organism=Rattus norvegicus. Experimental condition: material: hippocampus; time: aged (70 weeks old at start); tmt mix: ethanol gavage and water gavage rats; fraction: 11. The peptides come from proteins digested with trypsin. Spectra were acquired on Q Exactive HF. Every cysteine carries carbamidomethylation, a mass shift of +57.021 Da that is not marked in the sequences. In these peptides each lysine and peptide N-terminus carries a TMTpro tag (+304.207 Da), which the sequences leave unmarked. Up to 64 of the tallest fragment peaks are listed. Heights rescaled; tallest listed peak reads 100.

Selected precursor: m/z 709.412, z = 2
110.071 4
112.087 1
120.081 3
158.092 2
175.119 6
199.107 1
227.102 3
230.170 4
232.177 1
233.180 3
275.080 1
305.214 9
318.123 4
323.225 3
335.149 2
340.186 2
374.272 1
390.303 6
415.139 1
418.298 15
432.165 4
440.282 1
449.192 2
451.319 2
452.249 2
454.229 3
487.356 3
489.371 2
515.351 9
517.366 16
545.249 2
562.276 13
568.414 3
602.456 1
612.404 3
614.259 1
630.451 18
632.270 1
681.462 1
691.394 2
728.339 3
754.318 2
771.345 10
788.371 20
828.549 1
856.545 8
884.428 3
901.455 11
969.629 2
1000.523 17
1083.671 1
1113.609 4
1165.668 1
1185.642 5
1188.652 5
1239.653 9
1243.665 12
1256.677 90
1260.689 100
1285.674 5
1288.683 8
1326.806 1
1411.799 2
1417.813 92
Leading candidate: LVLPELNCR
Match probability: 0.99
Modifications: only the fixed ones | Molecular formula: C56[13C]7H109N15[15N]2O17S | Matched intensity: 48% | Cleavages seen: 7 of 8
Fragment assignments: {"175.119": "y1", "335.149": "y2", "449.192": "y3", "562.276": "y4", "788.371": "y6", "901.455": "y7", "1000.523": "y8", "418.298": "b1", "517.366": "b2", "630.451": "b3", "856.545": "b5", "969.629": "b6", "1083.671": "b7", "158.092": "y1-NH3", "318.123": "y2-NH3", "432.165": "y3-NH3", "545.249": "y4-NH3", "771.345": "y6-NH3", "884.428": "y7-NH3", "390.303": "a1", "489.371": "a2", "602.456": "a3", "828.549": "a5", "1417.813": "precursor", "340.186": "int LPE", "454.229": "int PELN", "614.259": "int PELNC", "112.087": "imm R-NH3", "305.214": "cleaved tag"}